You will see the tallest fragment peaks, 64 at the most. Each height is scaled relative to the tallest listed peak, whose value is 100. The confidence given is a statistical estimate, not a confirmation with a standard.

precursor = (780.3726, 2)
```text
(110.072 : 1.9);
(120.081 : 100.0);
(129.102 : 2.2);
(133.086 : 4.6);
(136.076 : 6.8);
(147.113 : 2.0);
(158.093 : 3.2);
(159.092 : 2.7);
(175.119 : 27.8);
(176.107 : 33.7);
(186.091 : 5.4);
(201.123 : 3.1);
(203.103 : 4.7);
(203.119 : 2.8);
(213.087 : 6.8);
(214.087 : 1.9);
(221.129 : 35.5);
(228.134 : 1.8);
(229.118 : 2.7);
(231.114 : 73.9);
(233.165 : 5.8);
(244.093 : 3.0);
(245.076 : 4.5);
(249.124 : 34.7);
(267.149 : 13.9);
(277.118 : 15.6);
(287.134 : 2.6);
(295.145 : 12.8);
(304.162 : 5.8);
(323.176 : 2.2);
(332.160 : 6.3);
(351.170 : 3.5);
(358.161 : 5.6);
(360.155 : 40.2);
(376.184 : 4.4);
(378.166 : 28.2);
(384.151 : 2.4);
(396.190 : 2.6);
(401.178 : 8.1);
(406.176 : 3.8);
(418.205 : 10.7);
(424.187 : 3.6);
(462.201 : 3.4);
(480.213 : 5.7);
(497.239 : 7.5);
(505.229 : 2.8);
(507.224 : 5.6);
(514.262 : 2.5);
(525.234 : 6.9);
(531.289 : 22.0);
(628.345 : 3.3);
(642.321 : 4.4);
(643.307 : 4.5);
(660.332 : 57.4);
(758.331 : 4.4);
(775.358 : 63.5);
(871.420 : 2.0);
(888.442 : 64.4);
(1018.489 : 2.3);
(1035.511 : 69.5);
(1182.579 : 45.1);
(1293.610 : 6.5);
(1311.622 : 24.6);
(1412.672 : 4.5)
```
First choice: FTEFFIDELNER [very high, 99%]
Chemical formula: C72H102N16O23; Monoisotopic mass: 1558.7304 Da; Backbone bonds with an ion: 11 of 11; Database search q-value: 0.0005; From protein: Midasin (LOC118265815, A0A9R0DP61); Residues: 868-879; Neutral mass: 1558.731 Da
Peak labels: 120.081: immonium F, 158.093: y(1)-NH3, 175.119: y(1), 201.123: ID-CO internal, 221.129: a(2), 228.134: LN internal, 229.118: ID internal, 231.114: b(2)-H2O, 244.093: NE internal, 245.076: DE internal, 249.124: b(2), 267.149: FF-CO internal, 277.118: EF internal, 287.134: y(2)-NH3, 295.145: FF internal, 304.162: y(2), 358.161: IDE internal, 360.155: b(3)-H2O, 376.184: FID internal, 378.166: b(3), 401.178: y(3)-NH3, 406.176: EFF-H2O internal, 418.205: y(3), 424.187: EFF internal, 497.239: a(4), 505.229: FIDE internal, 507.224: b(4)-H2O, 514.262: y(4)-NH3, 525.234: b(4), 531.289: y(4), 642.321: y(5)-H2O, 643.307: y(5)-NH3, 660.332: y(5), 758.331: y(6)-NH3, 775.358: y(6), 871.420: y(7)-NH3, 888.442: y(7), 1018.489: y(8)-NH3, 1035.511: y(8), 1182.579: y(9), 1293.610: y(10)-H2O, 1311.622: y(10), 1412.672: y(11)

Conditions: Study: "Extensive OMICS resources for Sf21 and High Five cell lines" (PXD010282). Species in the dataset: Spodoptera frugiperda and Trichoplusia ni. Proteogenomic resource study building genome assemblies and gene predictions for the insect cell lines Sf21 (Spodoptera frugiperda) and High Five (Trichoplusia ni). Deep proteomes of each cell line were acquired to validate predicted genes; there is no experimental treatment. The sample: strain: Sf21; material: cells; extract: tryptic peptides, high pH reversed-phase prefractionated; method: MaxQuant Andromeda peak list, HCD FTMS. Peptides were produced with trypsin as the protease. Fragments with a clear isotope pattern were recalculated as singly charged ions.